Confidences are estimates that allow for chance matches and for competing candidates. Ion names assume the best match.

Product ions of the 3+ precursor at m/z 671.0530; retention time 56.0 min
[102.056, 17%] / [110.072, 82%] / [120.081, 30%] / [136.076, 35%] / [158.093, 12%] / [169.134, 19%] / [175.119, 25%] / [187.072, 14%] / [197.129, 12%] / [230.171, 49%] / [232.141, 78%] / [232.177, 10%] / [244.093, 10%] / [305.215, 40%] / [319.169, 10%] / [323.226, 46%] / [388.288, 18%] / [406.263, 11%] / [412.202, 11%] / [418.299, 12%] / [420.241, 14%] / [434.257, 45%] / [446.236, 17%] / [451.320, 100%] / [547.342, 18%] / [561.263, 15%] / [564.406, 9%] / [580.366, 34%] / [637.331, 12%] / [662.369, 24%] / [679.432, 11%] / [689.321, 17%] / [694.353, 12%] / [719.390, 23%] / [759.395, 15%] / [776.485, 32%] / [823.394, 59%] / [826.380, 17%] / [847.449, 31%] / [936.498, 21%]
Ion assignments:
451.32  y1
823.39  b6
305.22  tag ion
580.37  y2
776.49  y4
102.06  imm. E
759.40  b6-64
694.35  b5
637.33  b4
679.43  y3
244.09  int. GGE
Interpretation: (+304.21)-GM(+15.99)AGGEIVVTPVEK(+304.21), very high
Molecular formula: C76[13C]14H153N17[15N]4O27S
Calculated monoisotopic mass: 2010.1317 Da
Share of listed intensity explained: 32%
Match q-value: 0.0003
Measured neutral mass: 2010.137 Da

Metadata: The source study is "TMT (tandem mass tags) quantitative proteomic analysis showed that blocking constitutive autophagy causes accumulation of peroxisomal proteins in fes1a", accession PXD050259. Species of origin: Arabidopsis thaliana. Recorded for this sample: material: seedlings; medium: MS solid medium. Cleaved with trypsin. Instrument used: Q Exactive HF. Fragmentation used: HCD.